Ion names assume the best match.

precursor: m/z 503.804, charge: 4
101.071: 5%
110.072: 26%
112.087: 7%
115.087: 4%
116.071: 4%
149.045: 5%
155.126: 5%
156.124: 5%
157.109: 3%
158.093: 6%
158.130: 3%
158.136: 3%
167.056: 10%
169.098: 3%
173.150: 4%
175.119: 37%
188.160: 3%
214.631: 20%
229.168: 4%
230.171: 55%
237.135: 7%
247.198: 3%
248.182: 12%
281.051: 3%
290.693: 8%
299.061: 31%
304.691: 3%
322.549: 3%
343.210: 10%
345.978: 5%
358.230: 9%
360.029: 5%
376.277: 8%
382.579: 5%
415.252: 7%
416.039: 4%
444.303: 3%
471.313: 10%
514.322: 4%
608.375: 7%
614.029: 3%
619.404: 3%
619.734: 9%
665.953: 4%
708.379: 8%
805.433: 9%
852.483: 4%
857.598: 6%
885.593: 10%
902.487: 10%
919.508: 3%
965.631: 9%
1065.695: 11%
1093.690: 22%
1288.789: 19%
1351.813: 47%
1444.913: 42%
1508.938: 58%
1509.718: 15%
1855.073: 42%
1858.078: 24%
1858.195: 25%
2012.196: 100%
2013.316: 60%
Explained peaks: 175.12 [y1] | 343.21 [y3] | 919.51 [y8] | 358.23 [b1] | 471.31 [b2] | 608.38 [b3] | 304.69 [b3++] | 965.63 [b4] | 322.55 [b4+++] | 1093.69 [b5] | 514.32 [b9+++] | 157.11 [y1-H2O] | 158.09 [y1-NH3] | 708.38 [y6-NH3] | 805.43 [y7-NH3] | 902.49 [y8-NH3] | 1065.70 [a5] | 2012.20 [parent] | 101.07 [immonium Q] | 110.07 [immonium H] | 112.09 [immonium R-NH3] | 230.17 [tag ion]
Ranking:
1. [TMT6plex]-QLHK[TMT6plex]QPPPREPAR: 0.99
Share of listed intensity explained: 40%
Bonds covered: 8 of 12
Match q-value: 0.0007
Order not fixed by the main ion series: P6-R9, P11-A12

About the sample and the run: Derived from Homo sapiens. Digestion was done with trypsin. These spectra were measured on Q Exactive HF-X. Fragment peaks have been charge-reduced to 1+ wherever their charge could be determined.